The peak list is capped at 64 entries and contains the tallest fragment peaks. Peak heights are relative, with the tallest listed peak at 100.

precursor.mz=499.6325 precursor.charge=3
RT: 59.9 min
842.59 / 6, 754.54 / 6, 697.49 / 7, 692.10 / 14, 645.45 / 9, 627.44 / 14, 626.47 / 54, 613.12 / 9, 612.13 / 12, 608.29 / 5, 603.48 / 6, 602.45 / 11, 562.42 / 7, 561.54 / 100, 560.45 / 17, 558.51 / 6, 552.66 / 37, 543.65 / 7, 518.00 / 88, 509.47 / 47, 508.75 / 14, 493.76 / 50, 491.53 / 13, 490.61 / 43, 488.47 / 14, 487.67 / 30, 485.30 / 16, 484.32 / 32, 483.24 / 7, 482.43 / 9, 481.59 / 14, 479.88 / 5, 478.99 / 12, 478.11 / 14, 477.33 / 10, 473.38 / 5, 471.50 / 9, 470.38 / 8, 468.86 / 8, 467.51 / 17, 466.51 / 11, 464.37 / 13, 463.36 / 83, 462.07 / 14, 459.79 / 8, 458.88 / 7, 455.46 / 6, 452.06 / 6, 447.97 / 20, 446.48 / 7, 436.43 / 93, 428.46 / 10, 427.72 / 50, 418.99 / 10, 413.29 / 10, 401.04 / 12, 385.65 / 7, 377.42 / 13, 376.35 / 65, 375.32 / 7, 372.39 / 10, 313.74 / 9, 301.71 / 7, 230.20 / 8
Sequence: K[TMT6plex]SLNAGAYSK[TMT6plex]
Chance of being right: 0.50
Close rivals: [TMT6plex]-KSLNAGAYSK[TMT6plex] (confidence 0.40)
From protein: Palmitoyl-protein thioesterase 1 (Ppt1, O88531)
Residues: 165-174
Explained peaks (top candidate): 561.54 is b9++ | 436.43 is b7++ | 518.00 is b8++ | 463.36 is y2 | 376.35 is y1 | 626.47 is y3 | 493.76 is prec-H2O+++ | 627.44 is y3 isotope | 377.42 is y1 isotope | 464.37 is y2 isotope | 401.04 is b6++ | 372.39 is b5++ | 413.29 is y6++ | 313.74 is y3++ | 470.38 is y7++ | 697.49 is y4 | 754.54 is y5 | 558.51 is b3

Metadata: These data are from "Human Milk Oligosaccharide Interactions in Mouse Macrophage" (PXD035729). Derived from Mus musculus. Live cells incubated with HMO probes (25 µM, 30 min), UV 365 nm crosslinked, lysed; CuAAC with biotin-PEG4-azide, streptavidin enrichment, on-bead trypsin digestion, TMT labeling, pooled; Orbitrap Fusion/Fusion Lumos LC-MS/MS. Sample conditions: strain: RAW 264.7; material: macrophage cells; extract: streptavidin enrichment of probe-crosslinked proteins. The peptides result from digestion with trypsin. Fragmentation used: CID. Fragment m/z values are accurate only to about 0.5.